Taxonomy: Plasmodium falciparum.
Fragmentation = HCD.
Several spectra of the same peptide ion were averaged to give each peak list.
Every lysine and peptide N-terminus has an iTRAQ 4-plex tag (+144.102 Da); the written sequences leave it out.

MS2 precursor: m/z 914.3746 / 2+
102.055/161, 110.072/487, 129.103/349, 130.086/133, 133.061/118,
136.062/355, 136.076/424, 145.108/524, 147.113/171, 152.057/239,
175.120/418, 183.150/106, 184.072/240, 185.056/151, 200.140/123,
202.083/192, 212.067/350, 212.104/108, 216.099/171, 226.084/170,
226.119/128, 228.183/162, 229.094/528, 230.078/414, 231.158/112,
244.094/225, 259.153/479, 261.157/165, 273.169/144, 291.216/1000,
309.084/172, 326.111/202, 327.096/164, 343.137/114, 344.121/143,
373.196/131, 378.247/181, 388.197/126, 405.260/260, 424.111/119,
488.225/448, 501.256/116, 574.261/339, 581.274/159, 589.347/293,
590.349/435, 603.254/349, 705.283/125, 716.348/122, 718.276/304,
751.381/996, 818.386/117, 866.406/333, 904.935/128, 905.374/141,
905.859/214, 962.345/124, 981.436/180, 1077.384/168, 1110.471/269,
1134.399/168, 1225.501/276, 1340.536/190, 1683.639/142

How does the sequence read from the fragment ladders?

For precursor m/z 914.3746 and charge 2+: neutral mass 1826.735 Da.

y fragments, read from the C-terminus, starting with one water and one proton (19.018):
y1 175.120: +156.102 = R
y 581.274: +406.154 = a gap, not read here
y 751.381: +170.107 = tentatively A + V, or G + L/I, order unknown
y 866.406: +115.025 = D
y 981.436: +115.030 = D
y 1110.471: +129.035 = E
y 1225.501: +115.030 = D
y 1340.536: +115.035 = D
From: last y ion; to: whole peptide (MH+); difference: 487.21 = a gap, not read here

b ions, from the N-terminus, starting at a proton (1.007):
b1 259.153: +258.146 = N with the terminal +144.10
b2 373.196: +114.043 = N
b3 488.225: +115.029 = D
b4 603.254: +115.029 = D
b5 718.276: +115.022 = D
b7 962.345: +244.069 = tentatively D + E, or M(+15.99) + P, order unknown
b8 1077.384: +115.039 = D
b9 1134.399: +57.015 = G

The complement of y 581.274 lies 113.08 from b 1134.399: L/I

The steps fix NNDDDEDDGL(406.154 Da)R, where a mass stands for residues that they leave open. Leu and Ile weigh the same, so both are written L.

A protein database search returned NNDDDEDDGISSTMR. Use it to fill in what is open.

SSTM weighs 406.152, for the gap of 406.154.
The peptide's calculated mass is 1826.735 Da.

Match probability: 99%
Peak assignments:
E immonium 102.055
whole tag 145.108
y1 175.120
a1 231.158
b1 259.153
b2 373.196
b3 488.225
y5 581.274
b4 603.254
b5 718.276
y7 751.381
y8 866.406
parent-H2O 2+ 905.374
parent-NH3 2+ 905.859
b7 962.345
y9 981.436
b8 1077.384
y10 1110.471
b9 1134.399
y11 1225.501
y12 1340.536